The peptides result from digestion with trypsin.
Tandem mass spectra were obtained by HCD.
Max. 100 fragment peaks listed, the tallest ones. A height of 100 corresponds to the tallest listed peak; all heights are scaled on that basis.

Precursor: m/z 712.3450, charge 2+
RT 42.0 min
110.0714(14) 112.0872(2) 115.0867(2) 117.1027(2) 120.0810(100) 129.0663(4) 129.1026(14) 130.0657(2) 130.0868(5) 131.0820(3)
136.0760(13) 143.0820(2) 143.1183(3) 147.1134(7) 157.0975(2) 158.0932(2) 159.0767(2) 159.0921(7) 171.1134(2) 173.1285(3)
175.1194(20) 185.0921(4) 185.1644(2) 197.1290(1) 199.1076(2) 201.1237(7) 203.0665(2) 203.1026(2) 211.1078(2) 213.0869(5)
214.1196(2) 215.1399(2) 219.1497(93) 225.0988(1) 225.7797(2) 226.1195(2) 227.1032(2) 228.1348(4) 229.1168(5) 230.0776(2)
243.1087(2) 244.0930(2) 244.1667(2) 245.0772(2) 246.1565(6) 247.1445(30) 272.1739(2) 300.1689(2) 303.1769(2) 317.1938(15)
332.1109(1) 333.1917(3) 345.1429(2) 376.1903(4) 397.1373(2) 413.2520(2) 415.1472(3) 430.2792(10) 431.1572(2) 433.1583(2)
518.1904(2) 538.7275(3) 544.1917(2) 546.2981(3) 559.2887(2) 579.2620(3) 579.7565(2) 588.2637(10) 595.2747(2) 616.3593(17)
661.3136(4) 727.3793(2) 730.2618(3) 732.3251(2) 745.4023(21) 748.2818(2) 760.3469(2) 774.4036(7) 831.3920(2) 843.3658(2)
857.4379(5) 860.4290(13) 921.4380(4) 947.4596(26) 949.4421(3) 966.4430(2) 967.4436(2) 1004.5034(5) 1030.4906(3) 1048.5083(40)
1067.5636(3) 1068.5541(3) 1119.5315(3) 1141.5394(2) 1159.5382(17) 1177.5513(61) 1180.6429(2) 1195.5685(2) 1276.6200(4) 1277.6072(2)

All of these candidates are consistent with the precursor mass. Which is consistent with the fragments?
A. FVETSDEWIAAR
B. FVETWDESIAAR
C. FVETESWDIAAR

A, FVETSDEWIAAR. Matched b and y ions stand at 13 for A, 10 for B and 10 for C.

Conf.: 99%
Matched peaks: [(175.1194, "y1"), (246.1565, "y2"), (317.1938, "y3"), (430.2792, "y4"), (616.3593, "y5"), (745.4023, "y6"), (860.4290, "y7"), (947.4596, "y8"), (1048.5083, "y9"), (1177.5513, "y10"), (1276.6200, "y11"), (247.1445, "b2"), (376.1903, "b3"), (158.0932, "y1-NH3"), (300.1689, "y3-NH3"), (413.2520, "y4-NH3"), (1030.4906, "y9-H2O"), (1159.5382, "y10-H2O"), (219.1497, "a2"), (115.0867, "int. AA-CO"), (143.0820, "int. AA"), (201.1237, "int. VE-CO"), (203.0665, "int. SD"), (211.1078, "int. VE-H2O"), (229.1168, "int. VE"), (245.0772, "int. DE"), (332.1109, "int. SDE"), (431.1572, "int. DEW"), (433.1583, "int. ETSD"), (518.1904, "int. SDEW"), (112.0872, "Imm-R-NH3"), (120.0810, "Imm-F"), (159.0921, "Imm-W")]